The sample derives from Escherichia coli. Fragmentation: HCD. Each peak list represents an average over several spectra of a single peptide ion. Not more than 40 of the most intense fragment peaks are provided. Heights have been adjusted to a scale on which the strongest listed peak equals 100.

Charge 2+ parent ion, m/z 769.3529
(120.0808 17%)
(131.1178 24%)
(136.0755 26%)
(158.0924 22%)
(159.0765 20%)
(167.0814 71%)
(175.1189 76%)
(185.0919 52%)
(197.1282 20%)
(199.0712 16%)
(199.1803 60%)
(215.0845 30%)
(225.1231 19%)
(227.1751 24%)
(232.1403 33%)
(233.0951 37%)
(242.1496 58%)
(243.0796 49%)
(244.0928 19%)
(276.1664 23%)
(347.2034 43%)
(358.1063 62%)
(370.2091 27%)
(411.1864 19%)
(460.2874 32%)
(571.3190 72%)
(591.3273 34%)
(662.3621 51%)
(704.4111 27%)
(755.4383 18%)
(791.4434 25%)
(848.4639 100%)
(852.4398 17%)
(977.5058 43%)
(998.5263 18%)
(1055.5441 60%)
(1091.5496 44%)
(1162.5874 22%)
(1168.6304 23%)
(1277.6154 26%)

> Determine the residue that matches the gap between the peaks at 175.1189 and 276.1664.
Difference 101.0475, in line with threonine (T) (residue mass 101.0477).

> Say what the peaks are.
158.0924 = y1-NH3, 175.1189 = y1, 233.0951 = a2, 243.0796 = b2-H2O, 244.0928 = int. NE, 276.1664 = y2, 347.2034 = y3, 358.1063 = b3-H2O, 460.2874 = y4, 591.3273 = y5, 704.4111 = y6, 791.4434 = y7, 848.4639 = y8, 977.5058 = y9, 1091.5496 = y10, 1162.5874 = y11, 1277.6154 = y12

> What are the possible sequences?
EMDANEGSLMLATR
Assignment confidence: high, 99%

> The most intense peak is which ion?
The ion at m/z 848.4639 is y8, corresponding to the last 8 residues (GSLMLATR), charge 1+.

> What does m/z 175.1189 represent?
m/z 175.1189 is labelled y1, which refers to the last residue (R), charge 1+.

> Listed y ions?
y1, y2, y3, y4, y5, y6, y7, y8, y9, y10, y11 and y12.